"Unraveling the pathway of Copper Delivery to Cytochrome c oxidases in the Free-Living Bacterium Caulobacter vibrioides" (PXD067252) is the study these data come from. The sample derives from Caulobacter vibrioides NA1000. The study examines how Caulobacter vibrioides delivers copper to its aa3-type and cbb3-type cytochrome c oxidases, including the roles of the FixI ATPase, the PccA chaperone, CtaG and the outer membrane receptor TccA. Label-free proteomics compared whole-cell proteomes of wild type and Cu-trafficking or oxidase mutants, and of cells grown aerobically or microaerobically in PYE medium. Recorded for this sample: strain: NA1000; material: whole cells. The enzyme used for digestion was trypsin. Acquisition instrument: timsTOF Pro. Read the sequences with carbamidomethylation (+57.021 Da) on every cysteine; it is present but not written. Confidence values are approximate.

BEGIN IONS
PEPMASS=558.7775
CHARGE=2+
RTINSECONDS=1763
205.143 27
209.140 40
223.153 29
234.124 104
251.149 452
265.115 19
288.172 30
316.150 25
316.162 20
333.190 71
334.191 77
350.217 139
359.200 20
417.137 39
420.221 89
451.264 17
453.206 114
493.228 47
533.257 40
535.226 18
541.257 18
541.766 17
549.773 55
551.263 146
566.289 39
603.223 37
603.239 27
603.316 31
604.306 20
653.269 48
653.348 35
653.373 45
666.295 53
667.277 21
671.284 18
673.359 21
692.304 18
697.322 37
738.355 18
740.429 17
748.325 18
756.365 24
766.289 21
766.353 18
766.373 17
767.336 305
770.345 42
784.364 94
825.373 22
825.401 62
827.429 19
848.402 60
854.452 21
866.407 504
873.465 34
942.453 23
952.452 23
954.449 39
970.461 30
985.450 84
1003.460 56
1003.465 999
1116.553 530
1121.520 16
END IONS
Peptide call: LHVTDMSWK - 99%
Mods: none
Molecular formula: C50H77N13O14S
Precursor mass error: -2.6 ppm
Share of listed intensity explained: 77%
Bond coverage: 7 of 8
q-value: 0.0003
Source protein: 30S ribosomal protein S1 (CCNA_03702, A0A0H3CCW5)
Residues: 228-236
Neutral mass: 1115.540 Da
Specificity: one end was not made by the enzyme
Ions assigned: 333.190 = y2 +WK; 420.221 = y3 +S; 551.263 = y4 +M; 666.295 = y5 +D; 767.336 = y6 +T; 866.407 = y7 +V; 1003.465 = y8 +H; 251.149 = b2 +LH; 350.217 = b3 +V; 451.264 = b4 +T; 566.289 = b5 +D; 697.322 = b6 +M; 784.364 = b7 +S; 316.162 = y2-NH3; 533.257 = y4-H2O; 848.402 = y7-H2O; 985.450 = y8-H2O; 493.228 = y8-H2O++; 766.353 = b7-H2O; 223.153 = a2; 756.365 = a7; 549.773 = prec-H2O++; 1116.553 = prec; 316.150 = int VTD; 453.206 = int HVTD